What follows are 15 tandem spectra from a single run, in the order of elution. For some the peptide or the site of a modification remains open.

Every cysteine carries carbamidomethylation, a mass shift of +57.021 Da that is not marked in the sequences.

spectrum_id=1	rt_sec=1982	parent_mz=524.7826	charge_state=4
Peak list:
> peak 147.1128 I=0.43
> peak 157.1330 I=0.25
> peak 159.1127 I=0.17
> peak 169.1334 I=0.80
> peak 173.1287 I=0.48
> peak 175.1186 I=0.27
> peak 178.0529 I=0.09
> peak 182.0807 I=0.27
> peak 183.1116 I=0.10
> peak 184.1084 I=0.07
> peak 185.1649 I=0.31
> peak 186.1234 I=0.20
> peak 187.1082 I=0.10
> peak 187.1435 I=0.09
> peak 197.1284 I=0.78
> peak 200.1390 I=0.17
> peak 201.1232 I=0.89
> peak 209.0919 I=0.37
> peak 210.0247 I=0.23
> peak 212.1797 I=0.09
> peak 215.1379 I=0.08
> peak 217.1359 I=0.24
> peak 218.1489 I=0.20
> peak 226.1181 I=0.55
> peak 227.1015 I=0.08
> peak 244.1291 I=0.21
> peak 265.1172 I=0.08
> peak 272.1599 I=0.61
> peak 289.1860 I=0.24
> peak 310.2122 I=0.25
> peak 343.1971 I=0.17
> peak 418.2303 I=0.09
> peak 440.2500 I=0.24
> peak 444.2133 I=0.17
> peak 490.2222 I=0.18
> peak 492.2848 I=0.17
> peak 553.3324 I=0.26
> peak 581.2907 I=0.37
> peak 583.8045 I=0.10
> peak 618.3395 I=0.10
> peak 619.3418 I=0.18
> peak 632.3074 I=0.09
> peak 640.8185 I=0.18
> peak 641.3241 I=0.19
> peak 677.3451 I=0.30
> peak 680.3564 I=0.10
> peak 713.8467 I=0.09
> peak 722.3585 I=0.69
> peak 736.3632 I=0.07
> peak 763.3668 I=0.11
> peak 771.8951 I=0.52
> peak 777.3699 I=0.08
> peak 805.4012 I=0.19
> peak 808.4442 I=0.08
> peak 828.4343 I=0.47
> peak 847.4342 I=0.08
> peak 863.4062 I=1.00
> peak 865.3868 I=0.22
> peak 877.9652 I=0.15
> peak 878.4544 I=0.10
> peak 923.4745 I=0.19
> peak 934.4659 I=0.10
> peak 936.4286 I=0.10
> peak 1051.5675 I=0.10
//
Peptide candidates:
- DKPVIVYNDKDKVYEAAK isolated at M+1, 99%
Peak labels:
201.1232 y2-NH3
169.1334 internal PV-CO
197.1284 internal PV
722.3585 y12^2+
272.1599 y3-NH3
226.1181 b2-H2O
771.8951 y13^2+
828.4343 y14^2+
147.1128 y1
581.2907 y5
553.3324 b5
310.2122 internal PVI
289.1860 y3
440.2500 b4
244.1291 b2
218.1489 y2
923.4745 y8
641.3241 y11^2+ isotope
640.8185 y11^2+
200.1390 y2-H2O
343.1971 internal DKV
877.9652 y15^2+
763.3668 y13-NH3^2+
1051.5675 y9
583.8045 y10^2+
680.3564 y6
713.8467 y12-NH3^2+
418.2303 y4
632.3074 y11-NH3^2+
227.1015 b2-NH3
808.4442 y7

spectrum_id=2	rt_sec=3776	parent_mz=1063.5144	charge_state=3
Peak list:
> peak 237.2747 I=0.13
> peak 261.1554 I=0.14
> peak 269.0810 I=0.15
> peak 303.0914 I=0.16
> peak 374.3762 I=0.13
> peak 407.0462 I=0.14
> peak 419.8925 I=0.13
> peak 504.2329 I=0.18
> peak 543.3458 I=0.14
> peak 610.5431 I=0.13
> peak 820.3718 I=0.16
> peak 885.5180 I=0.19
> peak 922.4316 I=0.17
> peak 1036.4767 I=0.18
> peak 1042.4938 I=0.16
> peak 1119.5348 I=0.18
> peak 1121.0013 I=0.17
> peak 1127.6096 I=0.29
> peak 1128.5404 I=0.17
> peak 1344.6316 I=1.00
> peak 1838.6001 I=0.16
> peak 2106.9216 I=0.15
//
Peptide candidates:
- KLTLNLGYSHPVEM[+15.9949]EDPEGLESEVQDNK isolated at M+1, 60%
- none of these, 40%
Peak labels:
1344.6316 y12
1127.6096 b10
885.5180 b8-H2O
504.2329 y4
922.4316 b16^2+
261.1554 y2

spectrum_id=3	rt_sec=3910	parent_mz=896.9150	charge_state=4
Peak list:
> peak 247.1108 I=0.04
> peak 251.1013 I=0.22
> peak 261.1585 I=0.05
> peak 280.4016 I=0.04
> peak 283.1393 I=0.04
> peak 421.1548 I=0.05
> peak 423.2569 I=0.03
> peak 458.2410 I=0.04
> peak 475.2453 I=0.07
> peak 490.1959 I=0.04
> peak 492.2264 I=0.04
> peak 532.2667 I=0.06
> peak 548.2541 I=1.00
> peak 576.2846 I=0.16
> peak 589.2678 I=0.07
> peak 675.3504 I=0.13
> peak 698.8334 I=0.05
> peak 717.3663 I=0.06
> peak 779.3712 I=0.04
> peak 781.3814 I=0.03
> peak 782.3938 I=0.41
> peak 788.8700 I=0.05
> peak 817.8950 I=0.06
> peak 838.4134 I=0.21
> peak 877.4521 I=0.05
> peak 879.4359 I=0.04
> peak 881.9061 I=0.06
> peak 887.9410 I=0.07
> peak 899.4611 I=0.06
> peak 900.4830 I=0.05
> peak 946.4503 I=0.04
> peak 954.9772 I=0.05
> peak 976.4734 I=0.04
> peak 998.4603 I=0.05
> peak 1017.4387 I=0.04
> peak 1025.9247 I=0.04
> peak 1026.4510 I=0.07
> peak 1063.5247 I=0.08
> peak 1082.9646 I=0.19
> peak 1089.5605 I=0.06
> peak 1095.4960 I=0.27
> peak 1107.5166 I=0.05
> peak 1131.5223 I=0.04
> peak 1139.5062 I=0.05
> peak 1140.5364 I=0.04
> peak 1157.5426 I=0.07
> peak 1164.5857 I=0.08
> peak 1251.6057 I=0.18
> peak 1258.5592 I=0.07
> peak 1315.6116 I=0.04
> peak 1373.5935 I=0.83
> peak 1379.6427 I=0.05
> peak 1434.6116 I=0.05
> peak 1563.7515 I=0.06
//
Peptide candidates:
- M[+15.9949]VQDVKPGGVFMINCQWNDEELGHHLNAEAK isolated at M+2, 70%
- M[+15.9949]VQDVKPGGVFMINCQ[+0.9840]WNDEELGHHLNAEAK isolated at M+1, 10%
- M[+15.9949]VQDVKPGGVFMIN[+0.9840]CQWNDEELGHHLNAEAK isolated at M+1, 5%
Deamidation and a 13C precursor both add about 1 Da.
Peak labels (best match):
1082.9646 y18^2+
589.2678 b5
717.3663 b6
881.9061 y15^2+
532.2667 y5
1089.5605 y10
788.8700 y14^2+
1139.5062 y19^2+
247.1108 b2
1017.4387 y17-NH3^2+
490.1959 b4

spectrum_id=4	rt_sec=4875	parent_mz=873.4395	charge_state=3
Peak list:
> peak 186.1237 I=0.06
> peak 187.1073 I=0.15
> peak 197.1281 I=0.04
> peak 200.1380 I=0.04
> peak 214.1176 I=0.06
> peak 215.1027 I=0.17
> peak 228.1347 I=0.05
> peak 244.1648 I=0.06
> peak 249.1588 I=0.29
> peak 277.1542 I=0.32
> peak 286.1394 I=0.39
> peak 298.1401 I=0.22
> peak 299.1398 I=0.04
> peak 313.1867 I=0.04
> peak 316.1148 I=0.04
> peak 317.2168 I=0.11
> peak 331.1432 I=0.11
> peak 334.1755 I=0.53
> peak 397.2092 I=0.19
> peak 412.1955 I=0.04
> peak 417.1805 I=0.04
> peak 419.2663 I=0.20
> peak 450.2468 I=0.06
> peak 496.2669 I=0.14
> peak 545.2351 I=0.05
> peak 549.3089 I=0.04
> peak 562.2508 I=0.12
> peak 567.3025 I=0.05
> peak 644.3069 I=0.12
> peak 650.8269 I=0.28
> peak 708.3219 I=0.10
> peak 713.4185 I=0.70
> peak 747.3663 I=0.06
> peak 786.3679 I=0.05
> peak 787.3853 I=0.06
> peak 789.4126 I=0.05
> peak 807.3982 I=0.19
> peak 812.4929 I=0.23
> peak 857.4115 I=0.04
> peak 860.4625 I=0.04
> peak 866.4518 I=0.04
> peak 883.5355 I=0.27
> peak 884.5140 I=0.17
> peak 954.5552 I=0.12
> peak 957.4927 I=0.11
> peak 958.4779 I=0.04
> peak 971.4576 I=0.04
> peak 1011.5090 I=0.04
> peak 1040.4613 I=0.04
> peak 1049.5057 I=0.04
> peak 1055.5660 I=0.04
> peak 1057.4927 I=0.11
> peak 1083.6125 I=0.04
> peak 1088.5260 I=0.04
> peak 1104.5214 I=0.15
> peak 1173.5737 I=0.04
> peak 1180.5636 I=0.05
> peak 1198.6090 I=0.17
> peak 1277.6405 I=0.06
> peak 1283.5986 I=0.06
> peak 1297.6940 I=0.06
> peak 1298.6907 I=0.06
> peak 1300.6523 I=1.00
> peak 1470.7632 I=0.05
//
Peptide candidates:
- DVAMQVAAANPSYVDEAAVPAEVVAK isolated at M+3, 95%
Peak labels:
713.4185 y7
286.1394 b3
883.5355 y9
812.4929 y8
298.1401 internal PAE
397.2092 internal VPAE
1198.6090 y12
215.1027 b2
187.1073 a2
562.2508 internal PSYVD
644.3069 b6
954.5552 y10
331.1432 internal AMQ
317.2168 y3
1298.6907 y13 isotope
1297.6940 y13
214.1176 internal AAA
786.3679 b8
545.2351 b5
857.4115 b9
866.4518 prec-H2O^3+
316.1148 internal DEA
313.1867 internal VAAA
417.1805 b4
200.1380 y2-H2O
971.4576 b10
1083.6125 y11

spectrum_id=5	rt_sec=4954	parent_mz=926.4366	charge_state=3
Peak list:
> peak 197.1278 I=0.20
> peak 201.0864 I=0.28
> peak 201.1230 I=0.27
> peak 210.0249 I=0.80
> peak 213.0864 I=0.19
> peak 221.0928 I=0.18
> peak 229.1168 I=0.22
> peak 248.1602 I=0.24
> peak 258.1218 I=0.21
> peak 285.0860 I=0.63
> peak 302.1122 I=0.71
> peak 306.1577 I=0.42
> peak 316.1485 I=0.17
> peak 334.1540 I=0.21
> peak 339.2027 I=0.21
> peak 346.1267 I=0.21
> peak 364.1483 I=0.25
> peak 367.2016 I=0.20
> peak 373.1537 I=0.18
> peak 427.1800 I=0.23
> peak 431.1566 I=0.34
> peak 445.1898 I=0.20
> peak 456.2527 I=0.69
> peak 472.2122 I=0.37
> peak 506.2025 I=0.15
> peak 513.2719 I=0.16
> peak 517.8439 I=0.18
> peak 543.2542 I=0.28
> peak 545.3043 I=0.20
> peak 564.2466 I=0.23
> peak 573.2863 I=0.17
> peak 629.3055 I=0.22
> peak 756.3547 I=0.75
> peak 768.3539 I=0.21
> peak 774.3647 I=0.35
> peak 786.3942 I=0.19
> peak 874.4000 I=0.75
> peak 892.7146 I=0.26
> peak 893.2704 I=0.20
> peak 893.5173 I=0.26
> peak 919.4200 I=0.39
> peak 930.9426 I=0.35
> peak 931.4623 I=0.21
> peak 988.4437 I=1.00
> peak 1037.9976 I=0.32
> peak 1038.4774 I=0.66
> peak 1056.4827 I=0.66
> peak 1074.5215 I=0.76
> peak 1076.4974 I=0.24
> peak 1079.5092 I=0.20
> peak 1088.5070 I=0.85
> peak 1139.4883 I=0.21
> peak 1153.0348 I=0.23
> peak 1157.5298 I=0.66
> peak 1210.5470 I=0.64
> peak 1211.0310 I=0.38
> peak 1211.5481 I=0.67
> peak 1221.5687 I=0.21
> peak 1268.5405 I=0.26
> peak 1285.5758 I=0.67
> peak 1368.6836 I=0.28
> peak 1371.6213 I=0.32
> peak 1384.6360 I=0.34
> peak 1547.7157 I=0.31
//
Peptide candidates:
- VAWDETVDLAEYVQTHYGAGDAHTK isolated at M+1, 65%
- VAWN[+0.9840]ETVDLAEYVQTHYGAGDAHTK isolated at M+1, 25%
Peak labels (best match):
988.4437 y18^2+
1088.5070 y20^2+
756.3547 y8
874.4000 y16^2+
302.1122 internal WD
456.2527 y4
1285.5758 y12
1211.5481 b11-H2O
1038.4774 y10-H2O
1056.4827 y10
1157.5298 y11
1210.5470 y22^2+
919.4200 y9
472.2122 b4
930.9426 y17^2+
774.3647 y14^2+
1384.6360 y13
431.1566 internal WDE
1037.9976 y19^2+
1547.7157 y14
201.0864 internal AE
201.1230 internal TV
1268.5405 y12-NH3
364.1483 internal AEY
248.1602 y2
1153.0348 y21^2+
229.1168 internal DL
258.1218 internal AW
445.1898 internal DETV
1079.5092 y20-H2O^2+
367.2016 y3-H2O
221.0928 internal YG
316.1485 internal TVD

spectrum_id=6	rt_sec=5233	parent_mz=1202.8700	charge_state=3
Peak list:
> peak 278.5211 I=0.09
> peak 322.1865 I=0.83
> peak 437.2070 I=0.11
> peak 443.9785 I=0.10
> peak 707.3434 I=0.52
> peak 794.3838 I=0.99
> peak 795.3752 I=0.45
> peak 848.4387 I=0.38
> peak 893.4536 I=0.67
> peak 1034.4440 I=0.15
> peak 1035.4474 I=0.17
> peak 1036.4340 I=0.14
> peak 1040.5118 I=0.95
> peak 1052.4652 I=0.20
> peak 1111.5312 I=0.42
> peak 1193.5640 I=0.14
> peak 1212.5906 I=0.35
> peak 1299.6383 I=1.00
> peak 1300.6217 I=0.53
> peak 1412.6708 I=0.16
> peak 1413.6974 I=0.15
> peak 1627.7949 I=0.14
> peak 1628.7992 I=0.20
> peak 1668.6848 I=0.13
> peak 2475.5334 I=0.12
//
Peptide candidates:
- SGYNSTNTQVGM[+15.9949]GMENYQSQLSTAFVSGNVDFR isolated at M+1, 45%
- SGYNSTNTQVGMGM[+15.9949]ENYQSQLSTAFVSGNVDFR isolated at M+1, 40%
- none of these, 15%
The site of the modification is ambiguous.
Peak labels (best match):
1299.6383 y12
794.3838 y7
1040.5118 y9
322.1865 y2
893.4536 y8
707.3434 y6
1111.5312 y10
1212.5906 y11
1052.4652 b10
1628.7992 y15 isotope
1035.4474 b10-NH3
1034.4440 b10-H2O
1627.7949 y15
437.2070 y3

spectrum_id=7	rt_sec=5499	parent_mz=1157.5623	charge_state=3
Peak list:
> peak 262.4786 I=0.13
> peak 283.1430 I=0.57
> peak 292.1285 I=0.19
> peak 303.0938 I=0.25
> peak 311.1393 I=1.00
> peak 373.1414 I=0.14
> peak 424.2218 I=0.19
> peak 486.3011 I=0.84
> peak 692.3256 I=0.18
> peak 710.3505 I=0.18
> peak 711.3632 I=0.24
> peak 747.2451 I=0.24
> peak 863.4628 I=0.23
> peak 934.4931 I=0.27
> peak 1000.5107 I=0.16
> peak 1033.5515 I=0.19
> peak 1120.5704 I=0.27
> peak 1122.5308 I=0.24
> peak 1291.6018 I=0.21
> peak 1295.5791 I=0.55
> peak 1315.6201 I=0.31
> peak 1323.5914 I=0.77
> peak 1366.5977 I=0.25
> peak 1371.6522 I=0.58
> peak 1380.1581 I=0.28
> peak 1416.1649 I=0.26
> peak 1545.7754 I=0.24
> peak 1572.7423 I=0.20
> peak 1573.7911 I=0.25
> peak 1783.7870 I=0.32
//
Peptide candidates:
- YFLSQALGCNAN[+0.9840]EVEGMVIGGHGDTTM[+15.9949]IPLTR isolated at M+2, 70%
- YFLSQALGCN[+0.9840]ANEVEGMVIGGHGDTTM[+15.9949]IPLTR isolated at M+2, 15%
- YFLSQALGCNANEVEGMVIGGHGDTTM[+15.9949]IPLTR isolated at M+3, 5%
Deamidation and a 13C precursor both add about 1 Da.
Peak labels (best match):
311.1393 b2
486.3011 y4
1323.5914 y25^2+
1371.6522 y13
283.1430 a2
1380.1581 y26^2+
1120.5704 y10
1122.5308 y21^2+
1291.6018 y25-CH4SO^2+
424.2218 b3
710.3505 b6
1000.5107 y19^2+

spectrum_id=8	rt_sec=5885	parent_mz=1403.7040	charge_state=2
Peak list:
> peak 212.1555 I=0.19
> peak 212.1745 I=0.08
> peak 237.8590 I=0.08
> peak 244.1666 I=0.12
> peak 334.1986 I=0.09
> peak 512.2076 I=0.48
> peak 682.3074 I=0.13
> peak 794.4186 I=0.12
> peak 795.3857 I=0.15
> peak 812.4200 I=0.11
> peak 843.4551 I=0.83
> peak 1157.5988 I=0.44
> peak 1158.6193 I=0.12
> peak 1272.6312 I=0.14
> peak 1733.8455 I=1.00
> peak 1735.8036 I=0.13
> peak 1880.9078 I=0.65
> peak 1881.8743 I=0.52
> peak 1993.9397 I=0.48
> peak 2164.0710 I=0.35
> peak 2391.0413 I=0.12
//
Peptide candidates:
- QNTNALGIIFPNSYDNTVPELVTER isolated at M+1, 85%
- none of these, 15%
Peak labels:
1733.8455 y15
843.4551 y7
1880.9078 y16
512.2076 b5-NH3
1993.9397 y17
1157.5988 y10
2164.0710 y19
795.3857 b8-NH3
1272.6312 y11
682.3074 b7-NH3
794.4186 b8-H2O
812.4200 b8

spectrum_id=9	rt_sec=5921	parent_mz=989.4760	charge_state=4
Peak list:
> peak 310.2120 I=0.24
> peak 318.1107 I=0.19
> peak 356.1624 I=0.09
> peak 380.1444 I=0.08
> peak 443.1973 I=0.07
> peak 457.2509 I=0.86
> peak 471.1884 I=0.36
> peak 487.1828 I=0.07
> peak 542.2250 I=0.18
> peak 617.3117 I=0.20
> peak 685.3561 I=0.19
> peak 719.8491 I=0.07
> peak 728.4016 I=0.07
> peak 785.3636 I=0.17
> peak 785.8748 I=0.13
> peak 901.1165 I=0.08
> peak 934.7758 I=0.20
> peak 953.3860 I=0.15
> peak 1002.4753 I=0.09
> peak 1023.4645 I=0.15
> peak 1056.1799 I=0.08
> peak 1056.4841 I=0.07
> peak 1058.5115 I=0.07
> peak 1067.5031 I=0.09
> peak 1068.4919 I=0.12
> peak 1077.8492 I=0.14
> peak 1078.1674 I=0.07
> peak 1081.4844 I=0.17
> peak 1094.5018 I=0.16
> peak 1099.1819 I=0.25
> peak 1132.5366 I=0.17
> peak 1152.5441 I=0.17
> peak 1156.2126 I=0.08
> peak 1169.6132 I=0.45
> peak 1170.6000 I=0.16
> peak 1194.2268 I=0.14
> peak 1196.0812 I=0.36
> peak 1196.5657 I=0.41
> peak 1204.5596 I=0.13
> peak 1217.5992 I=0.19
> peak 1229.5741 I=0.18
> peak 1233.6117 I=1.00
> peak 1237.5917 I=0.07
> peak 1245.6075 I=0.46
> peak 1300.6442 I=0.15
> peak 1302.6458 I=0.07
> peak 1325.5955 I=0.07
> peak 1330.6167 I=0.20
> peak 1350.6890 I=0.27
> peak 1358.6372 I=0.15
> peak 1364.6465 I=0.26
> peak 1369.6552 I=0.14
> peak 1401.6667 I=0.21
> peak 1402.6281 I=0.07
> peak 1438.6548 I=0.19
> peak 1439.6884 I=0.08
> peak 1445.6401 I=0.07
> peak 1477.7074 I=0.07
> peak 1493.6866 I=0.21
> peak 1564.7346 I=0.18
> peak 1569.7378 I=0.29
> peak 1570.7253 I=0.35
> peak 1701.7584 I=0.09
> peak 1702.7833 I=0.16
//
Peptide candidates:
- ELMDAVDTYIPNPDREEDKPFLMPIEDVM[+15.9949]TISGR isolated at M+2, 60%
- none of these, 40%
Peak labels:
1233.6117 y11
1169.6132 y11-CH4SO
471.1884 b4-H2O
1364.6465 y12
1401.6667 y24^2+
934.7758 y24^3+
617.3117 y11^2+
318.1107 internal MDA
1229.5741 b21-H2O^2+
542.2250 b5-H2O
1023.4645 y9
1300.6442 y12-CH4SO
356.1624 b3-H2O
1701.7584 b29-H2O^2+
380.1444 internal DTY
1477.7074 y13
1237.5917 y32^3+

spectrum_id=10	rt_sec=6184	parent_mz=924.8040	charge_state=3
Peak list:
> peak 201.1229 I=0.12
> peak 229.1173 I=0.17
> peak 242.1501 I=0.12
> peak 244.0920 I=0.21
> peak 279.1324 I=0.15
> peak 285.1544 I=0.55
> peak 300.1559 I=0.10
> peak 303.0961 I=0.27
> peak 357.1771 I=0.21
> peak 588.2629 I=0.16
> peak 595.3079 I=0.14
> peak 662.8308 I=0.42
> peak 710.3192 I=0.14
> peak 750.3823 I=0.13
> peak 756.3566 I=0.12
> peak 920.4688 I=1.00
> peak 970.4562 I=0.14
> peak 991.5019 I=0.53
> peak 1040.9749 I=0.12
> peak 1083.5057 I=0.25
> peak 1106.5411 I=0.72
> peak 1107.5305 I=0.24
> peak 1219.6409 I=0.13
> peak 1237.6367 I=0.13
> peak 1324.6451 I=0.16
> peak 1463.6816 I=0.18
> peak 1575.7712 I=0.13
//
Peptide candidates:
- GVQIGGPSGGCLILDQLDAPLDFDSVK isolated at M+1, 85%
- none of these, 15%
Peak labels:
920.4688 y8
1106.5411 y10
285.1544 b3
991.5019 y9
1083.5057 b12
244.0920 internal DQ
357.1771 internal LDQ
229.1173 internal LD
588.2629 internal PLDFD
970.4562 b11
595.3079 y5
1575.7712 y14
1219.6409 y11
201.1229 internal LD-CO
242.1501 internal QI
300.1559 internal LDA

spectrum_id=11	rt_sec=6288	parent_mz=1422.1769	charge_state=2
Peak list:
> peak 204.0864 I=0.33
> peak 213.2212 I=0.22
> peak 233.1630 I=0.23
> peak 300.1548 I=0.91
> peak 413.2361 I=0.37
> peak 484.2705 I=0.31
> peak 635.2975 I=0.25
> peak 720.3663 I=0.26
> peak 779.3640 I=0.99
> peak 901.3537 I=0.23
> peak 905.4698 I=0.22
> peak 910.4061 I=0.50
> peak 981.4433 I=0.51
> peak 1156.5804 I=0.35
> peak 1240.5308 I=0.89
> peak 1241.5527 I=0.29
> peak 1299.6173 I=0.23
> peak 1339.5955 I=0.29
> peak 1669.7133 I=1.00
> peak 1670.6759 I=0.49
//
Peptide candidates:
- GIELIASENFVSDQVMQAMGSCLTNK isolated at M+1, 85%
- none of these, 15%
Peak labels:
1669.7133 y15
779.3640 y7
300.1548 b3
1240.5308 y11
981.4433 y9
910.4061 y8
413.2361 b4
1156.5804 b11-NH3
1339.5955 y12

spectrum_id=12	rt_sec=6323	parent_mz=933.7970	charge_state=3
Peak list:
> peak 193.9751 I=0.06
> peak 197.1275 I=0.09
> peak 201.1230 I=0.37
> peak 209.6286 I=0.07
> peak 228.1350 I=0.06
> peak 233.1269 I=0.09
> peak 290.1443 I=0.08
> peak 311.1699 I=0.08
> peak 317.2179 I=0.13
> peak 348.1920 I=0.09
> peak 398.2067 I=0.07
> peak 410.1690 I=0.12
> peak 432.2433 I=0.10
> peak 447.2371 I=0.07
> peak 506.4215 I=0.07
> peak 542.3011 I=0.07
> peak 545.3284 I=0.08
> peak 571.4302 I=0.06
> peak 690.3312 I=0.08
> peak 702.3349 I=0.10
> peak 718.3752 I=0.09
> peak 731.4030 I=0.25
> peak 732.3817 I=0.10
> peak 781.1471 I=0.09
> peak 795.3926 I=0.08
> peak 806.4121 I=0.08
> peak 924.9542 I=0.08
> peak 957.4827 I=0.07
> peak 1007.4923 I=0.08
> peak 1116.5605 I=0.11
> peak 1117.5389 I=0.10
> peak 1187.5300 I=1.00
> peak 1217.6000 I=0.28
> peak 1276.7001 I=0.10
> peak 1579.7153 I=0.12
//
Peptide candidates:
- TVFFDPVNSLVSGSMTEQQWIDGIK isolated at M+1, 90%
Peak labels:
201.1230 b2
1217.6000 y10
731.4030 y6
317.2179 y3
410.1690 internal FFD
1579.7153 y14
1116.5605 y9
432.2433 y4
348.1920 b3
1007.4923 b9
545.3284 y5
311.1699 internal PVN
806.4121 b7

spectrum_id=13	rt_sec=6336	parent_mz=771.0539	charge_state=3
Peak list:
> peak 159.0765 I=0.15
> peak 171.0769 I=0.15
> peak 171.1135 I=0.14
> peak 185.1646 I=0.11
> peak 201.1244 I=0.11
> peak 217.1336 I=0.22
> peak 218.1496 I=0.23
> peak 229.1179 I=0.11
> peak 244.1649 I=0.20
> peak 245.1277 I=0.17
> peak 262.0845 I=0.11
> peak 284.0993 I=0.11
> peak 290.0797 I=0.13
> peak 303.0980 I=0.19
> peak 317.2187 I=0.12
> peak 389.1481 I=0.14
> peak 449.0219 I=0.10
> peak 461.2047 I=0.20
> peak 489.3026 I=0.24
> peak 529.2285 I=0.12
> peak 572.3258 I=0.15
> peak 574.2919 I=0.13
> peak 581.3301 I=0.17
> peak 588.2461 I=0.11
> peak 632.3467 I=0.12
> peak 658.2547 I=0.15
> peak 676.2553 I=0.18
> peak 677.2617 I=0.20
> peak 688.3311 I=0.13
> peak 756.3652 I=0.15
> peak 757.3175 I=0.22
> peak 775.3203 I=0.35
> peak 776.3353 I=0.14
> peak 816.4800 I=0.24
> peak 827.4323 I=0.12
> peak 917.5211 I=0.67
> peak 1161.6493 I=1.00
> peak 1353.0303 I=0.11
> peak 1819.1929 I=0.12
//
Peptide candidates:
- DATCEVVICTPFTDLVTAVAK isolated at M+1, 90%
Peak labels:
1161.6493 y11
917.5211 y9
775.3203 b7
816.4800 y8
489.3026 y5
218.1496 y2
217.1336 internal PF-CO
757.3175 b7-H2O
677.2617 b6 isotope
461.2047 internal PFTD
676.2553 b6
581.3301 y11^2+
245.1277 internal PF
658.2547 b6-H2O
572.3258 y11-H2O^2+
159.0765 a2
389.1481 internal CEV
171.1135 internal AV
290.0797 internal CE
317.2187 y3
201.1244 y2-NH3
262.0845 internal TC
229.1179 internal EV

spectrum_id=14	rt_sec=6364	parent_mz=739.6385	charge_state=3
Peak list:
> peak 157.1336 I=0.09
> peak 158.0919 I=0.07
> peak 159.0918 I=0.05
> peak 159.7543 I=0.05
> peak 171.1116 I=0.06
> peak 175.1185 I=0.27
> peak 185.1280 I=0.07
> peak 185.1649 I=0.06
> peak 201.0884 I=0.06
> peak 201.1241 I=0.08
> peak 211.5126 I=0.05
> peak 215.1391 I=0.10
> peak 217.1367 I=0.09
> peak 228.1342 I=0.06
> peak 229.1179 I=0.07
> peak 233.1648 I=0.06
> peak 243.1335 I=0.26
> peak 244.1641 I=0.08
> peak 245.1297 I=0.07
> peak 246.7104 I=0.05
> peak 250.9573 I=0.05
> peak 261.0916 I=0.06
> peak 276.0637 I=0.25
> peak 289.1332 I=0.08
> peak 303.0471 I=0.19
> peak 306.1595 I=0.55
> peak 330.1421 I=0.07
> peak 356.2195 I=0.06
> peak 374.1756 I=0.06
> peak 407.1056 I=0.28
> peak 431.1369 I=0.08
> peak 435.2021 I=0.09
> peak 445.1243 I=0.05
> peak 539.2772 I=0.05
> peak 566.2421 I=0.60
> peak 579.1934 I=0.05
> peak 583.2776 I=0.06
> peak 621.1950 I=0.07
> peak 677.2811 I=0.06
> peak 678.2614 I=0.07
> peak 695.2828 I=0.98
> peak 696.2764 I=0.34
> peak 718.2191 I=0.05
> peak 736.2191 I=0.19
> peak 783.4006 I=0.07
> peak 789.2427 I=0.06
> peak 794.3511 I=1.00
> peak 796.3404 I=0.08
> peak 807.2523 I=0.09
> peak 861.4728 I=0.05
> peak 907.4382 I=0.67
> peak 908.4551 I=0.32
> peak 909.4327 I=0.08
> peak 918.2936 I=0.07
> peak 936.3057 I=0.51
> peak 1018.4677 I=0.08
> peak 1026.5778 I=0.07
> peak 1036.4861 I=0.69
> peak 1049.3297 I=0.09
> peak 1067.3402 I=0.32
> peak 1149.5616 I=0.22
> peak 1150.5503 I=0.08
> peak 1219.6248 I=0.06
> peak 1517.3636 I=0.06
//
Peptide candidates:
- CDMVDDAEMLELVEMEMR isolated at M+1, 99%
Peak labels:
794.3511 y6
695.2828 y5
1036.4861 y8
907.4382 y7
566.2421 y4
306.1595 y2
936.3057 b8
1067.3402 b9
407.1056 b3
175.1185 y1
243.1335 internal LE
276.0637 b2
1149.5616 y9
736.2191 b6
215.1391 internal LE-CO
807.2523 b7
1049.3297 b9-H2O
217.1367 internal ML-CO
435.2021 y3
289.1332 y2-NH3
201.1241 internal VE-CO
431.1369 internal DDAE
1018.4677 y8-H2O
678.2614 y5-NH3
158.0919 y1-NH3
229.1179 internal VE
918.2936 b8-H2O
621.1950 b5
245.1297 internal ML
374.1756 internal EML
201.0884 internal AE
261.0916 internal EM
789.2427 b7-H2O
356.2195 internal LEL
677.2811 y5-H2O
718.2191 b6-H2O

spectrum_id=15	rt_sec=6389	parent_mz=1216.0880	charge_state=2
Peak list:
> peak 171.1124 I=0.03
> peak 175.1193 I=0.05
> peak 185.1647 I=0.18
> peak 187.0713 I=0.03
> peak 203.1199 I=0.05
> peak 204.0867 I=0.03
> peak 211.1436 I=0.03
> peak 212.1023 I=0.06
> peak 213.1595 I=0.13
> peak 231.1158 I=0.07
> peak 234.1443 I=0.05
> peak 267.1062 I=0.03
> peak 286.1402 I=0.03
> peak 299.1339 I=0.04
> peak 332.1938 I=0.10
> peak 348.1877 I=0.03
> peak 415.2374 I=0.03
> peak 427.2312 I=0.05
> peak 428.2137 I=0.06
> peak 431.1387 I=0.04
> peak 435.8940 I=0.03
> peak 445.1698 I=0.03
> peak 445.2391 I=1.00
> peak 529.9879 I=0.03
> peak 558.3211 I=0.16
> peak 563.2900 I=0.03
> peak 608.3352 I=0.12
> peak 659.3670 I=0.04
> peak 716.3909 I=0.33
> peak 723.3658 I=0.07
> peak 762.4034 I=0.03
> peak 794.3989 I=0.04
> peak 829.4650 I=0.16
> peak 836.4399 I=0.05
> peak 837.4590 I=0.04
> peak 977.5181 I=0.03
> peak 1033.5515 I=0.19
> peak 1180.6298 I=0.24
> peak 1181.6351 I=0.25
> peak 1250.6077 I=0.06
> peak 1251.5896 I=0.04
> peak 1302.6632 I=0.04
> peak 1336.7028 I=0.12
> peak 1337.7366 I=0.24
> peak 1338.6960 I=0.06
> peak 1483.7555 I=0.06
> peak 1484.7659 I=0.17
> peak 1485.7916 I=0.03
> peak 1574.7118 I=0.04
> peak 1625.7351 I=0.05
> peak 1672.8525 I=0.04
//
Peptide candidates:
- VMIAM[+15.9949]GSVCDVADEVIDYLNAK isolated at M+2, 90%
Peak labels:
608.3352 y5
332.1938 y3
231.1158 b2
723.3658 y6
1250.6077 y11
836.4399 y7
203.1199 a2
415.2374 b4

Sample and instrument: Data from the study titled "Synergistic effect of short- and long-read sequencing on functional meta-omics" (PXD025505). The sample: organism: human gut metagenome; material: feces; clinical group: healthy; extract: protein fraction from sequential DNA/RNA/protein extraction, in-gel tryptic digest. The sample was digested using trypsin. The data come from Q Exactive HF.